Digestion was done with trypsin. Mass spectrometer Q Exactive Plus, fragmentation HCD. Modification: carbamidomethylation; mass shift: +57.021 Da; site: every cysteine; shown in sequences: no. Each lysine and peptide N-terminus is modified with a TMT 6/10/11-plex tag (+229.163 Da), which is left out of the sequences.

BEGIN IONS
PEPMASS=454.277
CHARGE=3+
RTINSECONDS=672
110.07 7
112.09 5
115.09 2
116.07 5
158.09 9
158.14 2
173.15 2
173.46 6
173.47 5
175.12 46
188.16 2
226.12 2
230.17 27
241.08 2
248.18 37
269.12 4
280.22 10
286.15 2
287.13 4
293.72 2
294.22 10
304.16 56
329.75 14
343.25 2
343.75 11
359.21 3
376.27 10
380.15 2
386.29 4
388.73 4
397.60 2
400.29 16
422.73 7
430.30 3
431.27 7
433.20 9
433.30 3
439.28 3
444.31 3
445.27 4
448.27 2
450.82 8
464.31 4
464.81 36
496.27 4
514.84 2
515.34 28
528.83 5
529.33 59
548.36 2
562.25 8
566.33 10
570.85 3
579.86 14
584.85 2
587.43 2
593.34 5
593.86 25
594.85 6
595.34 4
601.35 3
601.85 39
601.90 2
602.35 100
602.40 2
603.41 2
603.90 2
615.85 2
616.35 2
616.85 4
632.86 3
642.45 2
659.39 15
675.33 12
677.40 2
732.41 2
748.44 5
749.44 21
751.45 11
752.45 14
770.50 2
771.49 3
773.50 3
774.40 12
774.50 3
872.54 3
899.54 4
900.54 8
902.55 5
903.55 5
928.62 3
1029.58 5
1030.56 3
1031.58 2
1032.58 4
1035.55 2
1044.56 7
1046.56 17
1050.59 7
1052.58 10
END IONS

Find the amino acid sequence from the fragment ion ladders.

Since the precursor at m/z 454.277 has charge 3+, its neutral mass is 1359.809 Da.

Reading from the C-terminal end, the y series starts at water plus a proton (19.018):
y1 175.12: +156.10 = R
y2 304.16: +129.04 = E
y3 433.20: +129.04 = E
y4 562.25: +129.05 = E
y5 675.33: +113.08 = L/I
y6 774.40: +99.07 = V
MH+ minus the last y ion: 586.42 = K(+229.16) with the terminal +229.16

b series from the N-terminal end, starting value H+ (1.007):
b1 587.43: +586.42 = K(+229.16) with the terminal +229.16
b(n) 928.62: +341.19 = a gap (residues unknown)
Remaining mass between the last b ion and MH+ - H2O: 414.19 = a gap (residues unknown)

The assignment is KVLEEER, and calculation gives its mass as 1359.813 Da. Note that the steps do not separate L from I.

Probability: 99%
Peak assignments:
112.09: immonium R-NH3
158.09: y1-NH3+
175.12: y1+
230.17: whole tag
286.15: y2-H2O+
287.13: y2-NH3+
294.22: b1++
304.16: y2+
343.75: b2++
400.29: b3++
433.20: y3+
448.27: p-H2O+++
464.81: b4++
529.33: b5++
562.25: y4+
584.85: b6-H2O++
587.43: b1+
593.86: b6++
675.33: y5+
774.40: y6+
928.62: b4+